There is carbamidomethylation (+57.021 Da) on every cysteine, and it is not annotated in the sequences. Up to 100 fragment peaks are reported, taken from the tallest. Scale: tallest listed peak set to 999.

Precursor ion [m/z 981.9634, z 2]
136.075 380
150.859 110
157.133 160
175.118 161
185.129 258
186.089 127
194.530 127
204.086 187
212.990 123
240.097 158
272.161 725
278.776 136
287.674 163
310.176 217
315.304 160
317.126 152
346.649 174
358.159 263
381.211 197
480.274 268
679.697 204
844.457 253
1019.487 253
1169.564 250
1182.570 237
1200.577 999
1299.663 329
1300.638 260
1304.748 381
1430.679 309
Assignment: AISNM(+15.99)MVDEIFSEVAYK (85%); AISNMM(+15.99)VDEIFSEVAYK (10%)
Mods: oxidation on M5
Explained intensity: 56%
Cleavages seen: 8 of 16
Measured neutral mass: 1961.912 Da
Interpreted peaks (top candidate): 310.176 [y2]; 381.211 [y3]; 480.274 [y4]; 1200.577 [y10]; 1299.663 [y11]; 1430.679 [y12]; 185.129 [b2]; 272.161 [b3]; 1182.570 [y10-H2O]; 157.133 [a2]; 358.159 [int. DEI]; 136.075 [Imm-Y]

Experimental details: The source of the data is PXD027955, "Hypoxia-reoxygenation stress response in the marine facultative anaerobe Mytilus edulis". Organism(s): Mytilus edulis. The study tests how isolated mitochondria of the blue mussel respond to acute hypoxia-reoxygenation stress (10 min anoxia then 15 min reoxygenation) compared with normoxic controls. Enriched mitochondrial phosphoproteins were analysed by label-free LC-MS/MS in five biological replicates per condition. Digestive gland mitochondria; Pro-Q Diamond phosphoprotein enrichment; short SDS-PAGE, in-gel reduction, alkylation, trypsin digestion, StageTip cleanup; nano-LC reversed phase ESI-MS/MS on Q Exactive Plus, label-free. The sample: material: digestive gland mitochondria; extract: phosphoprotein enrichment; treatment: hypoxia-reoxygenation (10 min anoxia, 15 min reoxygenation). Protease used: trypsin.